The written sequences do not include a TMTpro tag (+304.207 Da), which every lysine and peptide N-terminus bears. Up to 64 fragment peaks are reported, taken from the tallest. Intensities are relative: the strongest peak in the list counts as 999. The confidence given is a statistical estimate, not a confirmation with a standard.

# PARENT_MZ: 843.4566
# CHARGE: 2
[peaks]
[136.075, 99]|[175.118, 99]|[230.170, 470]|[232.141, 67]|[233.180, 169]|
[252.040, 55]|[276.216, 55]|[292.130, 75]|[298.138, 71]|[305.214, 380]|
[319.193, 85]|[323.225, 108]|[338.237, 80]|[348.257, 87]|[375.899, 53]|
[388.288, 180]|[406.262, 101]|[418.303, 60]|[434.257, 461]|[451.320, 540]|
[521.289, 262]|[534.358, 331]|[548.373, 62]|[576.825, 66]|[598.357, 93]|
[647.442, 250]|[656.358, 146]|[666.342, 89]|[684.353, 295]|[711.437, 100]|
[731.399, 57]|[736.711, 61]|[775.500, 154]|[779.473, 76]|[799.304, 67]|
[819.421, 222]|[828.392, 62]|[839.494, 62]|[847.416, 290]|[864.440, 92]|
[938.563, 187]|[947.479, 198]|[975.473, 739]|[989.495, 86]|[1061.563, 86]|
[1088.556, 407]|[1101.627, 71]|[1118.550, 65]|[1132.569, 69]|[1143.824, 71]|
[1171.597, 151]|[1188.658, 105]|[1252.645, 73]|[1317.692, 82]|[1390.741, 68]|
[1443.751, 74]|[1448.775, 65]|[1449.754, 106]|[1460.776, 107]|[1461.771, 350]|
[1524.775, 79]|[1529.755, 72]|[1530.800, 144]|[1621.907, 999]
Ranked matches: {"ESYYQLM(ox)K": "almost certain"}
Chemical formula: C64[13C]14H122N12[15N]4O22S | Mass error: -0.3 ppm | Share of listed intensity explained: 55% | Cleavages seen: 7 of 7 | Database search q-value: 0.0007 | From protein: Spermidine synthase (Srm, Q64674) | Residues: 187-194 | Neutral mass: 1684.899 Da | Stretches of unproven order: none
Marked peaks: y1 (451.320), y2 (598.357), y3 (711.437), y4 (839.494), y7 (1252.645), b1 (434.257), b2 (521.289), b3 (684.353), b4 (847.416), b5 (975.473), b6 (1088.556), y2-CH4SO (534.358), y3-CH4SO (647.442), y4-CH4SO (775.500), y5-CH4SO (938.563), y6-CH4SO (1101.627), y7-CH4SO (1188.658), b3-H2O (666.342), b7-CH4SO (1171.597), a1 (406.262), a3 (656.358), a4 (819.421), a5 (947.479), imm(Y) (136.075), tag ion (305.214)

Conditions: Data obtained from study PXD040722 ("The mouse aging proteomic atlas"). Material from Mus musculus was analysed. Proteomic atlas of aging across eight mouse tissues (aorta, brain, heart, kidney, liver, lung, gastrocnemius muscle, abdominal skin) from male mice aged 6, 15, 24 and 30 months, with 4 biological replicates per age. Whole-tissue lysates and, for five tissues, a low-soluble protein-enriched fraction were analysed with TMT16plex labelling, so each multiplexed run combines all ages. Conditions of this sample: strain: C57BL/6J; genotype: wild type; mixed in run: ages 6, 15, 24 and 30 months. The digestion used trypsin. The spectra were recorded on Orbitrap Fusion Lumos.